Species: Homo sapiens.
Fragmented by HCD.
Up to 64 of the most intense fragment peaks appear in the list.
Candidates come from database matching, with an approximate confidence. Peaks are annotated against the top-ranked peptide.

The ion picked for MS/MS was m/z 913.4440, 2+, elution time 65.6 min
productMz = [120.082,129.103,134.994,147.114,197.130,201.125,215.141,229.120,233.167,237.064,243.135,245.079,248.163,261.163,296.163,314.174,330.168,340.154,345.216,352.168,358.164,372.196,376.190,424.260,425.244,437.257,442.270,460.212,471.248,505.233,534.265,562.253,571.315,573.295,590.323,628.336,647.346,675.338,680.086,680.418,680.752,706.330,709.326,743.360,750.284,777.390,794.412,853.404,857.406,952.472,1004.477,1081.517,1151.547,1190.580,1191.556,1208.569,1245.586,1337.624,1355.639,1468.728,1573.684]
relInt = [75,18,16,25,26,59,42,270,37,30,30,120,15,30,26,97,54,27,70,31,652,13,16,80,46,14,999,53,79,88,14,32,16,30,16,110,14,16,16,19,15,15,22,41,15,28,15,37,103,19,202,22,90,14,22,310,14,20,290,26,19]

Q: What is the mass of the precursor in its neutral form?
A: The neutral mass is 1824.873 Da, from (m/z − 1.00728) × 2.

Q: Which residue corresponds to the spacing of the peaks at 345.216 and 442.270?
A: The interval measures 97.054 and matches proline (P), residue mass 97.053.

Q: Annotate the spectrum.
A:
* 120.08 = imm F
* 129.10 = y1-H2O
* 147.11 = y1
* 201.13 = a2
* 215.14 = internal-EI-CO
* 229.12 = b2
* 233.17 = internal-IF-CO
* 243.14 = internal-EI
* 245.08 = internal-DE
* 248.16 = y2
* 261.16 = internal-IF
* 296.16 = internal-PPT
* 330.17 = a3
* 340.15 = b3-H2O
* 345.22 = y3
* 352.17 = internal-FGF
* 358.16 = b3
* 424.26 = y4-H2O
* 425.24 = y4-NH3
* 442.27 = y4
* 471.25 = b4
* 505.23 = internal-DEIF
* 571.32 = y5
* 628.34 = y6
* 647.35 = a6
* 675.34 = b6
* 743.36 = y7
* 857.41 = y8
* 1004.48 = y9
* 1151.55 = y10
* 1208.57 = y11
* 1337.62 = y12-H2O
* 1355.64 = y12
* 1468.73 = y13

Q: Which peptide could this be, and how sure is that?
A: IDEIFGFFNDGEPPTK
Confidence in the match: 0.99
Could also be: none

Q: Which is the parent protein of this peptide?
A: Protein FAM118B (FAM118B, Q9BPY3), residues 11 to 26.

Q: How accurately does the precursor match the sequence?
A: The m/z calculates to 913.4358, so the error is +9.0 ppm.

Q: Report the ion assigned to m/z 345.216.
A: The m/z 345.216 peak is y3, meaning the last 3 residues (PTK), charge 1+.

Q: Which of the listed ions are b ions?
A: b2, b3, b4 and b6.